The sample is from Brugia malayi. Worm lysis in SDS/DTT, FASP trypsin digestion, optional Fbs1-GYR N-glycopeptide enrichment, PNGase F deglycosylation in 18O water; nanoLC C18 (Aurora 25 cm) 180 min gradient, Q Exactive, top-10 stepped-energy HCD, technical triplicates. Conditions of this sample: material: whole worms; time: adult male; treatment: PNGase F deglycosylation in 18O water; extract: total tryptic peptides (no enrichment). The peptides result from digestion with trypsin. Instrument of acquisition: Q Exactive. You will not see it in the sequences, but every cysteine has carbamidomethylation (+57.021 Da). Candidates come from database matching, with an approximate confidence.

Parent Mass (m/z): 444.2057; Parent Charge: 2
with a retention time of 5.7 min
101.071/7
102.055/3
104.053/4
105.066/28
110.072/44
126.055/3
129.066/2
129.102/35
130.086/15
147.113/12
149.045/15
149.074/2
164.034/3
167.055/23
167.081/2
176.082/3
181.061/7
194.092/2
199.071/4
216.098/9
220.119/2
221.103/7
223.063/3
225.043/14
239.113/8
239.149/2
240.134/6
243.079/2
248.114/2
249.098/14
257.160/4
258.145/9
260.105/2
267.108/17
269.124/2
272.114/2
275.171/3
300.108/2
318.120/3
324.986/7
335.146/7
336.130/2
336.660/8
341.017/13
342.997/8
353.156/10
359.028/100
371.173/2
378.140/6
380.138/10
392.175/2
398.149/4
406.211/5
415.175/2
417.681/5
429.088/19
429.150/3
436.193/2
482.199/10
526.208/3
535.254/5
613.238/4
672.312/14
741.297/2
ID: SQHEMQK (0.99)
Theoretical neutral mass: 886.3967 Da; Precursor mass error: +0.2 ppm; Bonds covered: 5 of 6; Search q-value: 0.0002; Precursor neutral mass: 886.397 Da
Peak labels: Imm-Q 101.071; Imm-E 102.055; Imm-M 104.053; Imm-H 110.072; y1-H2O 129.102; y1-NH3 130.086; y1 147.113; b2-NH3 199.071; b2 216.098; y2-H2O 257.160; y2-NH3 258.145; y2 275.171; b3-H2O 335.146; b3-NH3 336.130; y5++ 336.660; b3 353.156; HEM-H2O internal 380.138; y6-NH3++ 392.175; HEM internal 398.149; y3 406.211; b4 482.199; QHEM internal 526.208; y4 535.254; b5 613.238; y5 672.312; b6 741.297